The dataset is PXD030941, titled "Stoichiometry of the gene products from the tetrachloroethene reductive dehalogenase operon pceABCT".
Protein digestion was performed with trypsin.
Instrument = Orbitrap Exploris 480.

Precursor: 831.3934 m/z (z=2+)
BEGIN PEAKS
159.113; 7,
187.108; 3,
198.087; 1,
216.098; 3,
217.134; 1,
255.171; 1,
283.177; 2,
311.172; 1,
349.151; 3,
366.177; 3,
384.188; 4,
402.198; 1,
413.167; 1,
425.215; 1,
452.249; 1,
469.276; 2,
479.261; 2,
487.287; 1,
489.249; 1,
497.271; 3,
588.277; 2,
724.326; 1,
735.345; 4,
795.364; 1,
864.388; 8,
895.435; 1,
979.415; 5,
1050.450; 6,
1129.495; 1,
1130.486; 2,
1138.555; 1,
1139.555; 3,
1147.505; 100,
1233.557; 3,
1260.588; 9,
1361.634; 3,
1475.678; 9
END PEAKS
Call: SVGGTLPADEFYYSR
Confidence: 0.99
Elemental formula: C75H108N18O25 | Monoisotopic mass: 1660.7733 Da | Cleavages seen: 10 of 14 | Residues the ladder does not order: S1-V2, Y13-R15
Peak assignments:
425.215 y3
588.277 y4
735.345 y5
864.388 y6
979.415 y7
1050.450 y8
1147.505 y9
1260.588 y10
1361.634 y11
1475.678 y13
187.108 b2
402.198 b5
1129.495 y9-H2O
1130.486 y9-NH3
384.188 b5-H2O
497.271 b6-H2O
159.113 a2
198.087 internal GGT-H2O
216.098 internal GGT
413.167 internal PADE